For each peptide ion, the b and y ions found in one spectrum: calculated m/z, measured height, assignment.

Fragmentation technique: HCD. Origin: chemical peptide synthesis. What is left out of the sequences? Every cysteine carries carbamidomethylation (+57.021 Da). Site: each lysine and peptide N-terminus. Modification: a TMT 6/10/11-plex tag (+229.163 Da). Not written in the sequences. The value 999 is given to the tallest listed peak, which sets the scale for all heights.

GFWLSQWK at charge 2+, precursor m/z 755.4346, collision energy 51
287.192 999 b1
376.276 250 y1
434.260 959 b2
562.355 120 y2
620.339 410 b3
690.414 20 y3
733.423 120 b4
777.446 30 y4
820.456 40 b5

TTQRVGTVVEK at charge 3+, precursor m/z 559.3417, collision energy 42
302.697 20 y3^2+
331.218 220 b1
358.716 340 b4^2+
376.276 699 y1
408.250 20 b5^2+
432.266 280 b2
436.761 60 b6^2+
487.285 180 b7^2+
505.318 999 y2
536.819 200 b8^2+
558.851 40 y8^2+
560.324 210 b3
586.353 160 b9^2+
604.387 929 y3
622.880 80 y9^2+
650.875 220 b10^2+
673.404 150 y10^2+
703.455 270 y4
716.425 50 b4
804.503 100 y5
861.524 300 y6
960.593 120 y7
973.563 30 b7
1072.631 50 b8
1171.700 40 b9
1300.742 50 b10

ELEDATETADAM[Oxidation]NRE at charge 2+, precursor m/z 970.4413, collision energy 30
304.162 30 y2
359.213 400 b1
418.204 70 y3
472.297 190 b2
601.339 290 b3
636.277 779 y5
716.366 999 b4
751.304 50 y6
787.404 200 b5
822.341 30 y7
888.451 130 b6
896.915 130 b14^2+
923.389 100 y8
1017.494 210 b7
1052.431 30 y9
1118.542 90 b8
1153.479 70 y10
1189.579 50 b9
1224.516 190 y11
1304.605 430 b10
1339.543 70 y12
1375.643 40 b11
1468.586 20 y13
1581.670 20 y14

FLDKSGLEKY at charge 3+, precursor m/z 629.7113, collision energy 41
182.081 30 y1
377.239 569 b1
481.807 80 b4^2+
490.323 250 b2
525.323 110 b5^2+
539.339 420 y2
553.834 210 b6^2+
605.350 999 b3
610.376 150 b7^2+
641.892 559 y7^2+
668.382 230 y3
674.897 230 b8^2+
699.406 120 y8^2+
755.948 180 y9^2+
781.466 90 y4
838.487 230 y5
925.519 260 y6
962.608 60 b4
1106.661 40 b6
1219.745 20 b7
1348.788 40 b8
1397.804 20 y8

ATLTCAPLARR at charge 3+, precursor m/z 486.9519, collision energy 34
175.119 666 y1
306.701 999 y5^2+
342.219 333 y6^2+
402.257 500 y3
515.341 833 y4
579.824 166 y10^2+
612.394 833 y5
616.387 666 b4
642.868 666 b10^2+
776.417 333 b5
847.455 333 b6

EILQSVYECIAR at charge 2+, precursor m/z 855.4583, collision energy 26
175.119 609 y1
246.156 100 y2
359.213 999 b1
472.297 929 b2
519.271 629 y4
585.381 819 b3
648.313 130 y5
713.440 689 b4
800.472 200 b5
899.540 629 b6
910.445 260 y7
997.477 759 y8
1062.603 290 b7
1125.536 739 y9
1191.646 609 b8
1238.620 909 y10
1351.704 779 y11
1535.798 330 b11

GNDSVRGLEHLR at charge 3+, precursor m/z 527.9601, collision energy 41
175.119 999 y1
213.135 20 y3^2+
287.192 80 b1
288.203 130 y2
362.709 20 y6^2+
401.235 170 b2
425.262 290 y3
429.735 90 b6^2+
440.759 30 y7^2+
458.246 60 b7^2+
490.293 40 y8^2+
514.788 110 b8^2+
516.262 829 b3
533.809 490 y9^2+
554.305 140 y4
579.309 749 b9^2+
591.323 40 y10^2+
603.294 410 b4
647.839 360 b10^2+
648.344 270 y11^2+
667.389 70 y5
702.362 100 b5
704.381 170 b11^2+
724.410 450 y6
858.463 10 b6
1157.611 50 b9
1294.670 10 b10

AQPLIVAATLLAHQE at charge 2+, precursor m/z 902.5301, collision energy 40
276.119 150 y2
301.207 470 b1
413.178 440 y3
429.266 929 b2
484.215 80 y4
526.319 90 b3
597.299 40 y5
639.403 679 b4
752.487 999 b5
851.555 529 b6
922.592 300 b7
993.629 230 b8
1094.677 200 b9
1207.761 50 b10
1320.845 60 b11
1391.882 20 b12

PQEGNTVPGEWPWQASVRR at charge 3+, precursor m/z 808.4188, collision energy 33
175.119 703 y1
294.682 99 y5^2+
358.712 62 y6^2+
451.751 74 y7^2+
455.282 247 b2
500.278 777 y8^2+
584.324 382 b3
588.358 160 y5
593.317 925 y9^2+
641.346 160 b4
716.416 111 y6
734.876 801 y12^2+
755.389 419 b5
784.410 148 y13^2+
856.436 950 b6
902.495 111 y7
920.466 296 y16^2+
955.505 999 b7
984.987 185 y17^2+
999.548 395 y8
1125.069 259 b18^2+
1238.621 419 b10
1468.744 173 y12

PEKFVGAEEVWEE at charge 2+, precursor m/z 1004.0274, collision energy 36
148.060 10 y1
277.103 10 y2
456.266 50 b2
463.182 20 y3
558.845 90 b6^2+
594.363 120 b7^2+
658.884 380 b8^2+
723.406 999 b9^2+
772.940 300 b10^2+
813.523 40 b3
865.980 30 b11^2+
930.501 30 b12^2+
960.592 50 b4
1059.660 40 b5
1116.682 30 b6
1187.719 20 b7
1316.761 30 b8
1445.804 40 b9
1544.872 10 b10